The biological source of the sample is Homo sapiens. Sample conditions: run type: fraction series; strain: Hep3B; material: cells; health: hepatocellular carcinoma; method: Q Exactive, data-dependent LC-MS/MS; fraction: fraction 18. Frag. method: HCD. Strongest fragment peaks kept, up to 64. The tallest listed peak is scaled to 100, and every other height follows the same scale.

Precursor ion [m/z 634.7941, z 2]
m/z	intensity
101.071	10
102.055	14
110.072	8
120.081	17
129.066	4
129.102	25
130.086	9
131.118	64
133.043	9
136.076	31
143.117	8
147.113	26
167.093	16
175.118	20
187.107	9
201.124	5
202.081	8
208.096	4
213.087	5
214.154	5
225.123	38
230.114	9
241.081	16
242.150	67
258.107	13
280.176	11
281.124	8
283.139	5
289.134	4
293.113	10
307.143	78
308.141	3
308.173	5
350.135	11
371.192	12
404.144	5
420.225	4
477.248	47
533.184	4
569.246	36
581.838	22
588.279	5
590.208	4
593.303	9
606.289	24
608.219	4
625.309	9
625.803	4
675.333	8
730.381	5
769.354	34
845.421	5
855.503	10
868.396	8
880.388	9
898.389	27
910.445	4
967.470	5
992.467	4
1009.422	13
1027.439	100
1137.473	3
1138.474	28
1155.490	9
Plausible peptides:
  IQEEYEGIC[+57.0215]K (confident)
Modifications: carbamidomethylation on C9
Theoretical neutral mass: 1267.5755 Da
Mass error: -1.4 ppm
Explained intensity: 69%
Cleavages seen: 9 of 9
Source protein: Phospholipid-transporting ATPase IH (ATP11A, P98196)
Position in protein: 617-626
Species: Homo sapiens
Order not fixed by the main ion series: none
Peak identities: 147.11 [y1] | 307.14 [y2] | 420.23 [y3] | 477.25 [y4] | 606.29 [y5] | 769.35 [y6] | 898.39 [y7] | 1027.44 [y8] | 1155.49 [y9] | 242.15 [b2] | 371.19 [b3] | 129.10 [y1-H2O] | 130.09 [y1-NH3] | 289.13 [y2-H2O] | 588.28 [y5-H2O] | 880.39 [y7-H2O] | 1009.42 [y8-H2O] | 1137.47 [y9-H2O] | 1138.47 [y9-NH3] | 569.25 [y9-H2O++] | 225.12 [b2-NH3] | 214.15 [a2] | 230.11 [internal-QE-CO] | 258.11 [internal-QE] | 293.11 [internal-EY] | 350.14 [internal-YEG] | 101.07 [Q immonium] | 102.06 [E immonium] | 133.04 [C(cam) immonium] | 136.08 [Y immonium]